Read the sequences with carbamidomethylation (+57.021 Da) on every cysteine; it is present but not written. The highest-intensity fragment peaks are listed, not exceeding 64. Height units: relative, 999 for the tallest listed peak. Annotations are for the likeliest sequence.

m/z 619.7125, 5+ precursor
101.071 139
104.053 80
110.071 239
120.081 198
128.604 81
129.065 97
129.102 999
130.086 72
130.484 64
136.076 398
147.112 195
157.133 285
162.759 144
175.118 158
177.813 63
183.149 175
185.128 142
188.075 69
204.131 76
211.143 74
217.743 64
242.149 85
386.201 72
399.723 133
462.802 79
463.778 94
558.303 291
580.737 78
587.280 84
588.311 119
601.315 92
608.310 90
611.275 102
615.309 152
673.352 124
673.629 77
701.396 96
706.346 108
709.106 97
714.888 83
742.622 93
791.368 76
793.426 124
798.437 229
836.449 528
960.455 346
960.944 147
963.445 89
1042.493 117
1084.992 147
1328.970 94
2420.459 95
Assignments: y1 = 147.112, y5 = 588.311, y6 = 701.396, y7 = 798.437, y7^2 = 399.723, y8^2 = 463.778, y25^5 = 608.310, b2 = 129.065, b18^2 = 1084.992, y1-H2O = 129.102, y1-NH3 = 130.086, y3-NH3 = 386.201, a2 = 101.071, Imm-H = 110.071, Imm-Y = 136.076
Best match: GAHAREDYKVRIDEYDYSKPIQGQQK
Probability: 0.60
Next best: none in contention
Observed mass: 3093.526 Da

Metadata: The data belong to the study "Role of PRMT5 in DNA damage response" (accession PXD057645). The sample analysed here came from Homo sapiens. Proteins were digested with trypsin. Fragmentation: HCD; instrument: Orbitrap Exploris 240.